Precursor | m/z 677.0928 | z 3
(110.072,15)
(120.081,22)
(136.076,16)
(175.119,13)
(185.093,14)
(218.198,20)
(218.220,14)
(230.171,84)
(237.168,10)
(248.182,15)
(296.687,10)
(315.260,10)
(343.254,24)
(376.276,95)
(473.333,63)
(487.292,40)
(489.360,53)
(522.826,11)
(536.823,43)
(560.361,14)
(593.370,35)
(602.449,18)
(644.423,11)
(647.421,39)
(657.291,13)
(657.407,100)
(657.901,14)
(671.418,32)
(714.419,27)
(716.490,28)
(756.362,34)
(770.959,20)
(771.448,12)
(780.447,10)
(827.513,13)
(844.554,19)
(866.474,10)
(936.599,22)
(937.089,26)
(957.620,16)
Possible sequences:
1. (tmt)-EK(tmt)QEVLQNLLK(tmt): high
Modified residues: a TMT 6/10/11-plex tag on the N-terminus, a TMT 6/10/11-plex tag on K2 and a TMT 6/10/11-plex tag on K11
Molecular formula: C83[13C]12H164N19[15N]3O25
Cleavages seen: 7 of 10
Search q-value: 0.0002
Observed mass: 2028.257 Da
Marked peaks: 376.276 y1, 489.360 y2, 602.449 y3, 716.490 y4, 844.554 y5, 957.620 y6, 487.292 b4(2+), 536.823 b5(2+), 593.370 b6(2+), 657.407 b7(2+), 714.419 b8(2+), 770.959 b9(2+), 827.513 b10(2+), 671.418 precursor-NH3(3+), 230.171 intact tag

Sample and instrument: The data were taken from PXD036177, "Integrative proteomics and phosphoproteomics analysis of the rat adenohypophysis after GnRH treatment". Origin (species): Rattus norvegicus. The sample: material: adenohypophysis; multiplexed conditions: negative control and GnRH (gonadorelin) treated. The peptides come from proteins digested with trypsin. The instrument was Q Exactive HF, and the fragmentation method was HCD.